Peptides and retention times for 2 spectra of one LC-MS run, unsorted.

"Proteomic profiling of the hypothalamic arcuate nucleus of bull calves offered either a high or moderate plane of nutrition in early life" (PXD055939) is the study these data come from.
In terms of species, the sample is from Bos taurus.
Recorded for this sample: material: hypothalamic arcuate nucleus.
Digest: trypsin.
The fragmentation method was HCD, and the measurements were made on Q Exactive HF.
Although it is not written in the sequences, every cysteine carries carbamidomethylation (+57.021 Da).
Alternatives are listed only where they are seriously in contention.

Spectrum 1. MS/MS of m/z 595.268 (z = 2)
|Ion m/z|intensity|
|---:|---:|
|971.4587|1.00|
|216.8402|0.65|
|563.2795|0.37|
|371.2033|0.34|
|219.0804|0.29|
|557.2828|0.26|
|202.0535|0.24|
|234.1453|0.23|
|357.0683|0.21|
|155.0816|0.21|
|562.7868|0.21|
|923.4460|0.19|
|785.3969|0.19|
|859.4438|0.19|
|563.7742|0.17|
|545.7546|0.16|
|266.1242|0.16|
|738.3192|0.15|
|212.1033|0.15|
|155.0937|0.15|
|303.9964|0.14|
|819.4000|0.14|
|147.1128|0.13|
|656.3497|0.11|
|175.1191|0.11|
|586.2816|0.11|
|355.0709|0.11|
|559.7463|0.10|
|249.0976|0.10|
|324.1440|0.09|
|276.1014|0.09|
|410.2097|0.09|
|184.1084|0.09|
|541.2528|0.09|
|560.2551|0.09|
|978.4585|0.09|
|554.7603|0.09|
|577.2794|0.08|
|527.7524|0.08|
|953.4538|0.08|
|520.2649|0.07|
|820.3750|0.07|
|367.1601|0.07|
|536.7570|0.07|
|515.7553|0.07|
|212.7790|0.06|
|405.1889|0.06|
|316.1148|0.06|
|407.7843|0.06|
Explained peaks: 147.1128 = y1, 234.1453 = y2, 371.2033 = y3, 557.2828 = y4, 656.3497 = y5, 785.3969 = y6, 971.4587 = y8, 559.7463 = y9^2, 219.0804 = b2, 276.1014 = b3, 953.4538 = y8-H2O, 527.7524 = y9-CH4SO^2, 155.0816 = b2-CH4SO, 212.1033 = b3-CH4SO, 316.1148 = internal GEE
Interpretation: AM(+15.99)GEEVWHSK (0.99)
Elution time: 24.4 minutes

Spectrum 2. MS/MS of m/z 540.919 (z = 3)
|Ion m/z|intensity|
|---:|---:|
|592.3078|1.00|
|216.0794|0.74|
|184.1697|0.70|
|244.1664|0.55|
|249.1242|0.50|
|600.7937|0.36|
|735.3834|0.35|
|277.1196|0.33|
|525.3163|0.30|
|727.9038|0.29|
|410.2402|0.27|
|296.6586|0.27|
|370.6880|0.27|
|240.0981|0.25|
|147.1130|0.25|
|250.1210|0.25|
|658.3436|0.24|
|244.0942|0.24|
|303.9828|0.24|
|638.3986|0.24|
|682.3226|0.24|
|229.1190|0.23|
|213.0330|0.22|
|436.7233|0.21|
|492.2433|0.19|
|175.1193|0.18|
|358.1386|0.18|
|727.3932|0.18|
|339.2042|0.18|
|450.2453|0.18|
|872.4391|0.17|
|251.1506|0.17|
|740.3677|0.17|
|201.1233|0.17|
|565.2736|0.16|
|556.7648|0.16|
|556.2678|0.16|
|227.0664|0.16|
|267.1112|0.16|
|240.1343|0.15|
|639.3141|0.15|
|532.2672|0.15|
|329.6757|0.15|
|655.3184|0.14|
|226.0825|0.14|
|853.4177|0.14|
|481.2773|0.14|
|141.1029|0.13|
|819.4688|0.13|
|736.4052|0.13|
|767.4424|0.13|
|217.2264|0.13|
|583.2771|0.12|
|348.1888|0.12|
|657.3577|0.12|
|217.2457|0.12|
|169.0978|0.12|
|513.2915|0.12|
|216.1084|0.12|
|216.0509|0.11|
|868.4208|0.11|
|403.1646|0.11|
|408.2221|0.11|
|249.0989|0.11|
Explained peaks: 175.1193 = y1, 450.2453 = y3, 565.2736 = y4, 735.3834 = y6, 872.4391 = y7, 436.7233 = y7^2, 600.7937 = y10^2, 682.3226 = y11^2, 492.2433 = y8-H2O^2, 556.2678 = y9-H2O^2, 556.7648 = y9-NH3^2, 240.0981 = b2-H2O, 403.1646 = b3-H2O
Interpretation: EQYAQEHGLDFQR (0.99)
Elution time: 42.4 minutes